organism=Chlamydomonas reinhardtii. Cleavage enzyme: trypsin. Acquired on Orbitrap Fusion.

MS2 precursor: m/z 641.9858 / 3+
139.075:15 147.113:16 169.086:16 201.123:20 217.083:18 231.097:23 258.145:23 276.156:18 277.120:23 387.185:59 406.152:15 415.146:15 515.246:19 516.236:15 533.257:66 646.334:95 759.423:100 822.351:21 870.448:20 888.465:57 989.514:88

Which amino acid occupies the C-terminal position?
Lysine, K.

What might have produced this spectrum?
LSESEFELTELLQEEK
Confidence: secure, 99%

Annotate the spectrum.
147.11 [y1]; 201.12 [b2]; 217.08 [int(SE)]; 231.10 [int(TE)]; 258.15 [y2-H2O]; 276.16 [y2]; 277.12 [int(EF)]; 387.19 [y3-H2O]; 515.25 [y4-H2O]; 533.26 [y4]; 646.33 [y5]; 759.42 [y6]; 822.35 [b7]; 870.45 [y7-H2O]; 888.47 [y7]; 989.51 [y8]

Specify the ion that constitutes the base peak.
m/z 759.423 is y6: the last 6 residues (LLQEEK), charge 1+.